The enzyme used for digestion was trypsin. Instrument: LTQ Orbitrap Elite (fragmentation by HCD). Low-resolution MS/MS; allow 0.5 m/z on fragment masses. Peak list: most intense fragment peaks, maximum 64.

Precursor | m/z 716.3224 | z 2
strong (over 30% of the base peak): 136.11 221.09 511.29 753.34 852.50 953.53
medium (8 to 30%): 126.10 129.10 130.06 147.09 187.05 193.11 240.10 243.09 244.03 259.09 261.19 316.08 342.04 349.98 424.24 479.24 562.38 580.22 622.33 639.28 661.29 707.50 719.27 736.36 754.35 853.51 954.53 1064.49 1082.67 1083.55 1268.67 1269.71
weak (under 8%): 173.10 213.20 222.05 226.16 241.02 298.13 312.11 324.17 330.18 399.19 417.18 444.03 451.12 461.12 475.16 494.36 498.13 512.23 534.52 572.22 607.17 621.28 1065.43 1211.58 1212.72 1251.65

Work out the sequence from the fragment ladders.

The precursor appears at m/z 716.3224 with charge 2+; its neutral mass is 1430.630 Da.

Series: y; read from: C-terminus; start: water plus a proton (19.018):
y1 147.09: +128.07 = K/Q
y2 261.19: +114.10 = N
y3 424.24: +163.05 = Y
y4 511.29: +87.05 = S
y5 639.28: +127.99 = K/Q
y6 753.34: +114.06 = N
y7 852.50: +99.16 = V
y8 953.53: +101.03 = T
y9 1082.67: +129.14 = E
y10 1211.58: +128.91 = E
y11 1268.67: +57.09 = G
Subtracting the last y ion from MH+: 162.97 = Y

b ladder, starting at 1.007 for a proton, read from the N-terminus:
b2 221.09: +220.08 = possibly G + Y
b4 479.24: +258.15 = possibly E + E
b5 580.22: +100.98 = T

The peptide assignment is YGEETVNQSYNK, for which the calculated mass is 1430.631 Da. The mass differences alone cannot distinguish K from Q.

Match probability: 0.99
Peak labels: y1-H2O (129.10), y1 (147.09), a2 (193.11), b2 (221.09), y2-H2O (243.09), y2 (261.19), y3 (424.24), a4 (451.12), b4-H2O (461.12), b4 (479.24), y4-NH3 (494.36), y4 (511.29), y4 isotope (512.23), b5-H2O (562.38), b5 (580.22), y5-H2O (621.28), y5-NH3 (622.33), y5 (639.28), b6-H2O (661.29), p-H2O^2+ (707.50), y6-NH3 (736.36), y6 (753.34), y6 isotope (754.35), y7 (852.50), y7 isotope (853.51), y8 (953.53), y8 isotope (954.53), y9-H2O (1064.49), y9 (1082.67), y9 isotope (1083.55), y10 (1211.58), y10 isotope (1212.72), y11-NH3 (1251.65), y11 (1268.67), y11 isotope (1269.71)